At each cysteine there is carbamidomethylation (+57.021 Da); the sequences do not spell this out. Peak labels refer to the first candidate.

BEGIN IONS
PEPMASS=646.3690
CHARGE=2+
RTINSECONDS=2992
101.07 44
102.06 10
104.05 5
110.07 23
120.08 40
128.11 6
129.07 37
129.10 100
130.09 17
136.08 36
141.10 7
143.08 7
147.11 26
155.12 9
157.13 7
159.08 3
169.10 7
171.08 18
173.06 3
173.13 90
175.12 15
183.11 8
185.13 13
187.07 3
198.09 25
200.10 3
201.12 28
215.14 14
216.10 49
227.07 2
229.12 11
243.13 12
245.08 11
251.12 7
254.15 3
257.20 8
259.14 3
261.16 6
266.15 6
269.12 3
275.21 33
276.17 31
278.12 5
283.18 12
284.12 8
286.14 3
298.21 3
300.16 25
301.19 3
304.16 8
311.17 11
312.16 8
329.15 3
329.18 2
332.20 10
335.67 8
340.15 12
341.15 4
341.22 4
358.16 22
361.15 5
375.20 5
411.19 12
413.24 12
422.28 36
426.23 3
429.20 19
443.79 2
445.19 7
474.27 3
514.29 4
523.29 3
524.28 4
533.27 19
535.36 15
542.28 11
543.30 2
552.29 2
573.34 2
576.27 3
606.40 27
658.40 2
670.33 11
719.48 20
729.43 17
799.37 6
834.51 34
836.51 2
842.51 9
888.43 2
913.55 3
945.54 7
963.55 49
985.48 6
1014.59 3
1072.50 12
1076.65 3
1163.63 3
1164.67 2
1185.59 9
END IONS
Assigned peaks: 101.07 (a2) | 102.06 (imm(E)) | 120.08 (imm(F)) | 129.07 (b2) | 129.10 (y1-H2O) | 130.09 (y1-NH3) | 147.11 (y1) | 198.09 (b3-H2O) | 216.10 (b3) | 257.20 (y2-H2O) | 275.21 (y2) | 298.21 (IAL internal) | 300.16 (DIA internal) | 301.19 (a4) | 311.17 (b4-H2O) | 329.18 (b4) | 332.20 (ALF internal) | 340.15 (LED-H2O internal) | 358.16 (LED internal) | 413.24 (DIAL internal) | 422.28 (y3) | 429.20 (EDIA internal) | 445.19 (SLED internal) | 535.36 (y4) | 606.40 (y5) | 719.48 (y6) | 834.51 (y7) | 945.54 (y8-H2O) | 963.55 (y8) | 1076.65 (y9)
Sequences that fit:
* GASLEDIALFKK, probability 99%
Formula: C59H98N14O18 | Monoisotopic mass: 1290.7184 Da | Precursor error: +3.9 ppm | Explained intensity: 53% | Backbone bonds with an ion: 10 of 11 | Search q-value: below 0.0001 | Precursor neutral mass: 1290.723 Da | Stretches of unproven order: G1-A2
Probably co-isolated: VTPPADGLLSSVEHGATER (3+), giving 175.12 (y1) | 201.12 (b2) | 304.16 (y2) | 533.27 (y5) | 670.33 (y6) | 799.37 (y7) | 985.48 (y9) | 1185.59 (y11)

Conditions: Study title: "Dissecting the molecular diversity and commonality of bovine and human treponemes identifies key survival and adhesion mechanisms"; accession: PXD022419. Digestion enzyme: trypsin. Spectrometer: Q Exactive.